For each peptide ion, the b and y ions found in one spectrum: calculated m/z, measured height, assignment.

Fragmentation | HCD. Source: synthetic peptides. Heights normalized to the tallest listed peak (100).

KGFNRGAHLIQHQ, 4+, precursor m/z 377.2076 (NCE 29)
147.076 = 100 [y1], 284.135 = 56 [y2],
319.685 = 8 [y5^2+], 434.730 = 65 [b8^2+],
459.909 = 93 [y12^3+], 491.272 = 43 [b9^2+],
525.278 = 42 [y4], 547.815 = 35 [b10^2+],
603.336 = 29 [b5], 611.844 = 22 [b11^2+],
638.362 = 13 [y5]

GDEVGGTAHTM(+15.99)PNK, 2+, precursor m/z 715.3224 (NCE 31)
147.113 = 9 [y1], 173.056 = 39 [b2],
261.156 = 4 [y2], 302.098 = 100 [b3],
358.208 = 45 [y3], 401.167 = 11 [b4],
486.732 = 8 [y9^2+], 505.244 = 7 [y4],
515.243 = 42 [y10^2+], 564.777 = 27 [y11^2+],
606.292 = 16 [y5], 629.298 = 13 [y12^2+],
743.350 = 17 [y6], 814.388 = 14 [y7],
824.353 = 8 [b9], 915.435 = 9 [y8],
925.401 = 7 [b10], 972.457 = 18 [y9],
1029.478 = 76 [y10], 1072.436 = 20 [b11],
1128.547 = 8 [y11]

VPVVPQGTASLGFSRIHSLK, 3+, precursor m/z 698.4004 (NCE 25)
147.113 = 1 [y1], 197.128 = 15 [b2],
260.197 = 1 [y2], 296.197 = 27 [b3],
347.229 = 1 [y3], 395.265 = 19 [b4],
484.288 = 1 [y4], 492.318 = 1 [b5],
597.372 = 1 [y5], 620.377 = 1 [b6],
622.859 = 1 [y11^2+], 658.378 = 1 [y12^2+],
708.902 = 1 [y13^2+], 737.412 = 2 [y14^2+],
778.446 = 1 [b8], 801.442 = 2 [y15^2+],
805.457 = 1 [b16^2+], 840.505 = 1 [y7],
849.968 = 100 [y16^2+], 873.986 = 1 [b17^2+],
899.502 = 15 [y17^2+], 917.502 = 1 [b18^2+],
936.515 = 1 [b10], 949.036 = 12 [y18^2+],
974.044 = 1 [b19^2+], 987.573 = 1 [y8],
997.563 = 3 [y19^2+], 1044.595 = 1 [y9],
1157.679 = 1 [y10], 1244.711 = 1 [y11],
1315.748 = 1 [y12], 1473.817 = 1 [y14]

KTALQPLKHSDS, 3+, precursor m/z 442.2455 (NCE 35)
106.050 = 100 [y1], 221.077 = 14 [y2],
230.150 = 10 [b2], 271.668 = 6 [b5^2+],
301.187 = 22 [b3], 308.109 = 4 [y3],
392.203 = 45 [y7^2+], 414.271 = 64 [b4],
445.168 = 75 [y4], 512.775 = 4 [y9^2+],
542.330 = 17 [b5], 548.293 = 9 [y10^2+],
552.830 = 3 [b10^2+], 573.263 = 40 [y5],
598.817 = 19 [y11^2+], 686.347 = 13 [y6],
783.400 = 79 [y7]

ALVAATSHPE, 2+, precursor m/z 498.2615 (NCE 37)
148.060 = 1 [y1], 185.128 = 100 [b2],
245.113 = 39 [y2], 284.197 = 21 [b3],
285.630 = 1 [y5^2+], 355.234 = 3 [b4],
382.172 = 16 [y3], 426.271 = 1 [b5],
469.204 = 8 [y4], 570.252 = 8 [y5],
641.289 = 18 [y6], 712.326 = 26 [y7],
811.394 = 10 [y8]

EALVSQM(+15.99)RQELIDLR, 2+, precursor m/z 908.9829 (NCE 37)
175.119 = 17 [y1], 201.087 = 13 [b2],
288.203 = 100 [y2], 314.171 = 9 [b3],
403.230 = 2 [y3], 521.804 = 1 [y8^2+],
629.398 = 2 [y5], 886.499 = 1 [y7],
1529.763 = 1 [b13]

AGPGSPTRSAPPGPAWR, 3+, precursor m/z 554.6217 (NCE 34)
129.066 = 4 [b2], 175.119 = 9 [y1],
226.119 = 4 [b3], 265.148 = 5 [y4^2+],
342.185 = 16 [y6^2+], 362.690 = 2 [b8^2+],
370.172 = 2 [b5], 390.711 = 49 [y7^2+],
406.206 = 3 [b9^2+], 432.235 = 3 [y3],
441.725 = 2 [b10^2+], 490.251 = 2 [b11^2+],
529.288 = 10 [y4], 538.778 = 1 [b12^2+],
586.310 = 22 [y5], 598.320 = 4 [y11^2+],
646.847 = 89 [y12^2+], 683.362 = 67 [y6],
690.363 = 34 [y13^2+], 718.873 = 100 [y14^2+],
724.374 = 4 [b8], 767.400 = 24 [y15^2+],
780.415 = 30 [y7], 795.910 = 6 [y16^2+],
811.406 = 9 [b9], 851.452 = 2 [y8],
882.443 = 19 [b10], 938.484 = 4 [y9]

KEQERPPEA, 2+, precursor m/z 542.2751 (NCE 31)
258.145 = 6 [b2], 316.150 = 5 [y3],
384.704 = 1 [b6^2+], 386.203 = 3 [b3],
413.203 = 26 [y4], 413.706 = 1 [y7^2+],
433.230 = 2 [b7^2+], 497.751 = 11 [b8^2+],
515.246 = 2 [b4], 569.304 = 12 [y5],
671.347 = 10 [b5], 698.347 = 22 [y6],
768.400 = 2 [b6], 826.405 = 79 [y7],
955.448 = 100 [y8]

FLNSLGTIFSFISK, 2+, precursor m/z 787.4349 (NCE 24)
147.113 = 8 [y1], 234.145 = 18 [y2],
261.160 = 23 [b2], 347.229 = 13 [y3],
375.203 = 13 [b3], 462.235 = 14 [b4],
494.297 = 7 [y4], 575.319 = 8 [b5],
581.329 = 9 [y5], 632.340 = 4 [b6],
657.359 = 5 [y12^2+], 728.398 = 29 [y6],
733.388 = 6 [b7], 841.482 = 11 [y7],
942.529 = 17 [y8], 999.551 = 100 [y9],
1112.635 = 17 [y10], 1199.667 = 26 [y11],
1313.710 = 25 [y12]

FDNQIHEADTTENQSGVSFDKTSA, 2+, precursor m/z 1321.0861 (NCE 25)
406.230 = 41 [y4], 505.204 = 14 [b4],
521.257 = 20 [y5], 618.288 = 23 [b5],
668.325 = 20 [y6], 755.347 = 100 [b6],
755.357 = 100 [y7], 884.390 = 46 [b7],
911.447 = 15 [y9], 955.427 = 32 [b8],
998.479 = 29 [y10], 1012.446 = 36 [y19^2+],
1070.454 = 53 [b9], 1171.501 = 13 [b10],
1182.522 = 19 [b21^2+], 1190.038 = 92 [y22^2+],
1233.046 = 52 [b22^2+], 1240.580 = 13 [y12],
1276.562 = 39 [b23^2+], 1401.592 = 20 [b12],
1886.815 = 24 [b17], 1886.825 = 24 [y18]

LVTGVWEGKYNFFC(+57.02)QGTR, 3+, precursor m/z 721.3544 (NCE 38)
175.119 = 68 [y1], 213.160 = 80 [b2],
333.188 = 28 [y3], 371.229 = 17 [b4],
461.247 = 29 [y4], 621.277 = 70 [y5],
660.811 = 9 [y10^2+], 689.322 = 7 [y11^2+],
753.843 = 6 [y12^2+], 768.346 = 82 [y6],
846.883 = 5 [y13^2+], 915.414 = 64 [y7],
1029.457 = 83 [y8], 1192.520 = 100 [y9],
1320.615 = 9 [y10], 1377.637 = 60 [y11],
1506.679 = 20 [y12]